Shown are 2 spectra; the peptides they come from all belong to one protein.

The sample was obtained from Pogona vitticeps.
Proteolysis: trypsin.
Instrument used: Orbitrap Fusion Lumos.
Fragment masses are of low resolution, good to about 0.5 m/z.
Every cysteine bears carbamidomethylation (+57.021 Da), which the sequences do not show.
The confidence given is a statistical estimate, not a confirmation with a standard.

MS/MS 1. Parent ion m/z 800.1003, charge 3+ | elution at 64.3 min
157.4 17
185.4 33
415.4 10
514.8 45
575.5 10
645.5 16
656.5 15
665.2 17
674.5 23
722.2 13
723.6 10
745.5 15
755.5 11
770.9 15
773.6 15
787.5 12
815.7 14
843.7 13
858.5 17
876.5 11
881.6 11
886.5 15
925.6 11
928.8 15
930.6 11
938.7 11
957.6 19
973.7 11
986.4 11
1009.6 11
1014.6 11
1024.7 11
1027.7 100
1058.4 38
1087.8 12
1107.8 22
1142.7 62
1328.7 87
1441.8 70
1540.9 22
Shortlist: {"IAVGSDSDLVIWDPDAVKIVSAK": "near certain"}
Fragment annotation:
1027.7	y10
1328.7	y12
1441.8	y13
1142.7	y11
1058.4	y20^2
185.4	b2
1107.8	y21^2
1540.9	y14
957.6	b10
665.2	y12^2
858.5	b9
645.5	y6
745.5	b8
928.8	y17^2
770.9	y14^2
815.7	y8
986.4	y18^2
930.6	y9
1009.6	y10-H2O

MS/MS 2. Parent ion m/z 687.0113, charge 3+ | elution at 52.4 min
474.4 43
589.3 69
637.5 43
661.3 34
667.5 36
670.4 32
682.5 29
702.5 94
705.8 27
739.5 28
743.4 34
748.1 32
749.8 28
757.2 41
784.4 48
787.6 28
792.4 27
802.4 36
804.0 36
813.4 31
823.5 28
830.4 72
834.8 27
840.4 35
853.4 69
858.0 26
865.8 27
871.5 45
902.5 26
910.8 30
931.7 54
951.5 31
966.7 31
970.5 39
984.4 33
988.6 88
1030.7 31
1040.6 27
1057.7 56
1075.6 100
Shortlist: {"NLHQSGFSLSGTQIDEGIR": "near certain"}
Fragment annotation:
1075.6	y10
702.5	y6
988.6	y9
830.4	y7
589.3	y5
931.7	y8
784.4	b7 or y15^2
871.5	b8
474.4	y4
637.5	b6
984.4	b9
858.0	b16^2

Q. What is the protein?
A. Dihydropyrimidinase-related protein 3 isoform X1 (DPYSL3, A0A6J0UNJ9).

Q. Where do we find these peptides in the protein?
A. IAVGSDSDLVIWDPDAVKIVSAK (502-524), NLHQSGFSLSGTQIDEGIR (633-651).

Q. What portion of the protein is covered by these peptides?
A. Of 671 residues, they cover 42 (6%).